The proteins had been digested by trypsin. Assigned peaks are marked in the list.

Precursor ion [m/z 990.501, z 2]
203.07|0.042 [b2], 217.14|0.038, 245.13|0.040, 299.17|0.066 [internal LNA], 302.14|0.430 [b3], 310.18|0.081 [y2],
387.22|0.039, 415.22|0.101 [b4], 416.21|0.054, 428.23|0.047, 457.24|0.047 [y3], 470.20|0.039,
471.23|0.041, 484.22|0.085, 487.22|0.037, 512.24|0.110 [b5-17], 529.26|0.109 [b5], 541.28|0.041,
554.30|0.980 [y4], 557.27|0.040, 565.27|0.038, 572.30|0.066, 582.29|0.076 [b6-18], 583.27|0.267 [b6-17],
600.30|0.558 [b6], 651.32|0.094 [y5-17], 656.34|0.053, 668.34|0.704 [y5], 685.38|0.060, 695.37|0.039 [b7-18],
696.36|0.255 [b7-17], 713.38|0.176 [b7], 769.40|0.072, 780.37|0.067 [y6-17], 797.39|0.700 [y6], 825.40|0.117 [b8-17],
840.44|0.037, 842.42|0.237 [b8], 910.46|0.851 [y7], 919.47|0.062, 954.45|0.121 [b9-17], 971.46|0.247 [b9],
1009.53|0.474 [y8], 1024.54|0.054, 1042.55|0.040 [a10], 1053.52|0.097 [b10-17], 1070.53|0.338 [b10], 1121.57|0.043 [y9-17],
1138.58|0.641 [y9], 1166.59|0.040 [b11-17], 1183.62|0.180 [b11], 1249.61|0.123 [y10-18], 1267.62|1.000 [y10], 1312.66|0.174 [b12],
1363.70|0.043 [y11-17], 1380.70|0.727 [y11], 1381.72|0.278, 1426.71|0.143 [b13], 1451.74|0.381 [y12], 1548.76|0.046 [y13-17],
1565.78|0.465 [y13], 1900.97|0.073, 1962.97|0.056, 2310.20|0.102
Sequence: SDVLNALEEVIENPFYK (almost certain, 99%)
Molecular formula: C90H138N20O30
Calculated mass: 1978.9888 Da
Share of listed intensity explained: 89%